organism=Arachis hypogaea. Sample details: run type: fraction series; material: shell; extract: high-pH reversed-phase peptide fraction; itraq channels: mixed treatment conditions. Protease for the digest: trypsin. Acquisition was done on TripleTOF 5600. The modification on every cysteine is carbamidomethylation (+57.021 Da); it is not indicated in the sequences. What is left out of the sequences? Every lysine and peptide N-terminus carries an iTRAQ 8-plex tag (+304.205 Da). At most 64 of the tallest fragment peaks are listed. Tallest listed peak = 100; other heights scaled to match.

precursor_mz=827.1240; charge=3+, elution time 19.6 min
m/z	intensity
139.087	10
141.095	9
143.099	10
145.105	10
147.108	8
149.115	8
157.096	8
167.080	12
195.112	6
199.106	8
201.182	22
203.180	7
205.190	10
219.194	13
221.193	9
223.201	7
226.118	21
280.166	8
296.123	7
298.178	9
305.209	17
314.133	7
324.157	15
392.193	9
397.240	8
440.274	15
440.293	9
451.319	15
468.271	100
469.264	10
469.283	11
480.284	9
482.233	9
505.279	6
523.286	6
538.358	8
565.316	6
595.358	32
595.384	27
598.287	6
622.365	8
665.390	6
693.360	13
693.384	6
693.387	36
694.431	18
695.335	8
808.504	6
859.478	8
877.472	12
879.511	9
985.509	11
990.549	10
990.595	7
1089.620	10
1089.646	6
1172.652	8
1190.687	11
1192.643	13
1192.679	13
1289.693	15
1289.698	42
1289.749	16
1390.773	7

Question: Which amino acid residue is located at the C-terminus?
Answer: K (lysine).

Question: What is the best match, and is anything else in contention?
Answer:
1. YPQPSLVTPPESANVGSK	99%

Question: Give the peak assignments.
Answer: 451.319 is y1, 538.358 is y2, 694.431 is y4, 879.511 is y6, 1192.643 is y9, 1289.698 is y10, 1390.773 is y11, 468.271 is b1, 693.387 is b3, 877.472 is b5, 990.549 is b6, 1089.620 is b7, 1190.687 is b8, 859.478 is b5-18, 1172.652 is b8-18, 440.274 is a1, 665.390 is a3, 280.166 is int. PSL-18, 296.123 is int. PES-18, 298.178 is int. PSL, 314.133 is int. PES, 324.157 is int. PPE, 523.286 is int. PQPSL, 305.209 is tag ion

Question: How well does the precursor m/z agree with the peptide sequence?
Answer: Compared with the calculated m/z (827.1266), the error amounts to -3.1 ppm.

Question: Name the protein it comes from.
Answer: GST C-terminal domain-containing protein (Ahy_A09g041808, A0A445BDU3), residues 38 to 55.